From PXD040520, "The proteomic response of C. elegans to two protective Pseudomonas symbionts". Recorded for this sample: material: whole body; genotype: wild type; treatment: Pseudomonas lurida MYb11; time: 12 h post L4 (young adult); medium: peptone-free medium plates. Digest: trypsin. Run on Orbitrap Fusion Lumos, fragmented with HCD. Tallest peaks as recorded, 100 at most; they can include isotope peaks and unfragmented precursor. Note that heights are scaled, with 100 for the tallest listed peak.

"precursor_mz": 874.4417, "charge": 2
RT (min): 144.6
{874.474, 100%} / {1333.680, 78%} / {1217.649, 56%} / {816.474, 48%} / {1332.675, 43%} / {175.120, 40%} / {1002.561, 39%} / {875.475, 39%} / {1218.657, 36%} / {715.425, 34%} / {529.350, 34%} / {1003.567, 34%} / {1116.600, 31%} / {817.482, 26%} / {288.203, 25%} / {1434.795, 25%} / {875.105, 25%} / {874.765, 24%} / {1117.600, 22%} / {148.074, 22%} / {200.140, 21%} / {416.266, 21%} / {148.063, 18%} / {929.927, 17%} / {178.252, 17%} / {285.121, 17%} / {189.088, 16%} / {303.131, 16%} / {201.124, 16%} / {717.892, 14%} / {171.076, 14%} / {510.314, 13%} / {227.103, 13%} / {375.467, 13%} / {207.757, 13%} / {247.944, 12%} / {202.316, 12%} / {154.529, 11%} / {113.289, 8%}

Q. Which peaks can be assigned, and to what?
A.
ion	m/z
b2-H2O+	171.076
y1+	175.120
b2+	189.088
b3-H2O+	285.121
y2+	288.203
b3+	303.131
y3+	416.266
y4+	529.350
y5+	715.425
y6+	816.474
y6+ M+1	817.482
y7+	1002.561
y7+ M+1	1003.567
y8+	1116.600
y8+ M+1	1117.600
y9+	1217.649
y9+ M+1	1218.657
y10+	1332.675

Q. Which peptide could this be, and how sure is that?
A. STNLDTNWTWLQLR
Chance of being right: 99%
Other possibilities: n/a

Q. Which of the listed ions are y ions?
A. y1, y2, y3, y4, y5, y6, y7, y8, y9 and y10.